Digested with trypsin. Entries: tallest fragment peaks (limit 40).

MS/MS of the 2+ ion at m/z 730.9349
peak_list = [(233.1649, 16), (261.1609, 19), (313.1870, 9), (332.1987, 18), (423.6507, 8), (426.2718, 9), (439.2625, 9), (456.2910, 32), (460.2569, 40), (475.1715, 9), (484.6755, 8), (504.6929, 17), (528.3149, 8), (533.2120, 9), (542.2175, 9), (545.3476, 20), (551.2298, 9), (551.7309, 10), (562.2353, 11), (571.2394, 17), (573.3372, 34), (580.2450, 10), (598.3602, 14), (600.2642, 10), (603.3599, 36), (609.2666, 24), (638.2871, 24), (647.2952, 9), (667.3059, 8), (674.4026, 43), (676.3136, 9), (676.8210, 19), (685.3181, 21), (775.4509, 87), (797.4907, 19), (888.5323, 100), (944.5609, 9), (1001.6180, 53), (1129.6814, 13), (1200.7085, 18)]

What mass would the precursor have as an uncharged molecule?
1459.855 Da, calculated as (m/z − 1.00728) × 2.

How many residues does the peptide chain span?
13 residues.

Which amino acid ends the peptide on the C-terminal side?
R, arginine.

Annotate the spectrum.
y4 = 456.2910; y5 +F = 603.3599; y6 +A = 674.4026; y7 +T = 775.4509; y8 +L = 888.5323; y9 +I = 1001.6180; y10 +Q = 1129.6814; y11 +A = 1200.7085; b2 +FL = 261.1609; b3 +A = 332.1987; b4 +Q = 460.2569; b5 +I = 573.3372; y4-NH3 = 439.2625; a2 = 233.1649; a5 = 545.3476; int(LAQ) = 313.1870; int(LAQI) = 426.2718

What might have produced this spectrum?
FLAQILTAFPALR (confidence 99%)

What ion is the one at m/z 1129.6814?
Peak at m/z 1129.6814, assigned y10: the last 10 residues (QILTAFPALR), charge 1+.

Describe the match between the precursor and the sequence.
+0.1 ppm, based on a calculated m/z of 730.9348.

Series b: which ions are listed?
b2, b3, b4 and b5.